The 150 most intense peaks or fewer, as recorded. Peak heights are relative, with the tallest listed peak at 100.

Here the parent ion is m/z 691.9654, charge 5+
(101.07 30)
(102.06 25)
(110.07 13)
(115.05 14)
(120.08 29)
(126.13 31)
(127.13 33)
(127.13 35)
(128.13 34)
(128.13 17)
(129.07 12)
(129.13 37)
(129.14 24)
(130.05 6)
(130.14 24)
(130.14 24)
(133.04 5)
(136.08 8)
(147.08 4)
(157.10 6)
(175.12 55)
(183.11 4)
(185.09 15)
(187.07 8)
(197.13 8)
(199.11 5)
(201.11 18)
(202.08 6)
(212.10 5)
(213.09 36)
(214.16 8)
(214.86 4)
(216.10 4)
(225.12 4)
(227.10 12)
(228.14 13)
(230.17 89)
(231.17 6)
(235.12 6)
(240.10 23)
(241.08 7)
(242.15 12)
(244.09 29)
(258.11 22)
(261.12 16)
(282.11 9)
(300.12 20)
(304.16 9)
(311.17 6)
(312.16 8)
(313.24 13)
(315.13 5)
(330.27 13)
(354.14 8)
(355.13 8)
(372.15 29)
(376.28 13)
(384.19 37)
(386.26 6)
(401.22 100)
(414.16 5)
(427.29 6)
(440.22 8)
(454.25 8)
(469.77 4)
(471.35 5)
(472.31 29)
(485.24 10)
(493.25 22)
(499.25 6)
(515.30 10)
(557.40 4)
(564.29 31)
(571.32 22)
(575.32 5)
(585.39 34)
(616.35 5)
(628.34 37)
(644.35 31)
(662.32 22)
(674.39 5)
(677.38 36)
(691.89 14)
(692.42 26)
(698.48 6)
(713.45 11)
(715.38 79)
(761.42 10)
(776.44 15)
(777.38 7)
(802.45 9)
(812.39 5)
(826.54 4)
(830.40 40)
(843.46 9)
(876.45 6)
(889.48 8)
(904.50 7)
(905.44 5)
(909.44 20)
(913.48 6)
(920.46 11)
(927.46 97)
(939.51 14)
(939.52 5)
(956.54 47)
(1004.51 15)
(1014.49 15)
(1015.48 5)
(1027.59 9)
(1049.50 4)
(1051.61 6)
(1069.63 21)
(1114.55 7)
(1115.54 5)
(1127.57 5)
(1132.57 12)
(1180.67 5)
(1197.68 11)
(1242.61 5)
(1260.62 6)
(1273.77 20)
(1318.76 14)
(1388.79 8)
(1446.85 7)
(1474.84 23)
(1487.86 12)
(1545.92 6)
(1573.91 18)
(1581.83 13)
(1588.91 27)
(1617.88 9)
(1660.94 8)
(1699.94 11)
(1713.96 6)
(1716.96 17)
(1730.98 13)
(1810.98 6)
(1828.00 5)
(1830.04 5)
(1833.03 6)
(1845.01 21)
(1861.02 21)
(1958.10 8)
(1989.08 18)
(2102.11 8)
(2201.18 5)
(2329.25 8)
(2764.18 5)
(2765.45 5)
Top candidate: GGEQINK[TMT6plex]IQQDSGC[Carbamidomethyl]K[TMT6plex]VQISPDSGGLPER
Confidence in the match: 0.99
Molecular formula: C139[13C]8H245N41[15N]2O50S
Monoisotopic mass: 3454.7880 Da
Mass error: +0.7 ppm
Bonds covered: 19 of 27
Source protein: Far upstream element-binding protein 2 (KHSRP, Q92945)
Position in protein: 163-190
Organism: Homo sapiens
Residues the ladder does not order: N6-K7, Q10-K15, G24-L25
Matched peaks: 401.22 is y3, 927.46 is y9, 230.17 is intact tag, 715.38 is y7, 175.12 is y1, 956.54 is b7, 830.40 is y8, 129.13 is tag reporter, 628.34 is y6, 384.19 is y3-NH3, 213.09 is internal PD, 127.13 is tag reporter, 585.39 is internal INK[TMT6plex], 128.13 is tag reporter, 127.13 is tag reporter, 126.13 is tag reporter, 564.29 is y11++, 101.07 is Imm-Q, 372.15 is b4, 244.09 is b3, 472.31 is internal NK[TMT6plex], 102.06 is Imm-E, 129.14 is tag reporter, 130.14 is tag reporter, 130.14 is tag reporter, 240.10 is internal EQ-H2O, 258.11 is internal EQ, 571.32 is y5, 1069.63 is b8, 909.44 is y9-H2O, 300.12 is internal SPD, 201.11 is y3++, 128.13 is tag reporter, 1014.49 is y10, 185.09 is internal SP, 115.05 is b2, 939.51 is b7-NH3, 228.14 is internal IN, 227.10 is internal PE, 242.15 is internal QI, 713.45 is internal QINK[TMT6plex], 1197.68 is b9, 485.24 is b5, 304.16 is y2, 282.11 is internal SPD-H2O, 2329.25 is b17, 354.14 is b4-H2O, 2102.11 is b15, 355.13 is b4-NH3, 214.16 is internal QI-CO, 187.07 is internal GE, 157.10 is internal SP-CO, 202.08 is internal SGG, 231.17 is intact tag isotope, 1051.61 is b8-H2O, 698.48 is internal INK[TMT6plex]I, 1180.67 is b9-NH3, 315.13 is internal GEQ, 2201.18 is b16, 1015.48 is y10 isotope, 199.11 is internal PE-CO, 812.39 is y8-H2O, 575.32 is internal GC[Carbamidomethyl]K[TMT6plex], 471.35 is internal K[TMT6plex]I, 674.39 is internal GC[Carbamidomethyl]K[TMT6plex]V, 133.04 is Imm-C(cam), 414.16 is internal PDSGG, 1127.57 is y11, 216.10 is a3, 469.77 is b7-H2O++

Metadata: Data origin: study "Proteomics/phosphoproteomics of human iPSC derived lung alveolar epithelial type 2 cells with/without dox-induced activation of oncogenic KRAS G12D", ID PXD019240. Material from Homo sapiens was analysed. The sample: strain: iPSC line with NKX2-1 GFP and SFTPC tdTomato reporters; material: iPSC-derived alveolar epithelial type 2 cells; genotype: doxycycline-inducible KRAS G12D in AAVS1; extract: whole proteome; tmt mix: doxycycline vs vehicle. Enzyme: trypsin. Tandem mass spectra were obtained on Q Exactive HF-X. The peak lists were processed by MaxQuant, which moves fragments of known charge to their 1+ m/z.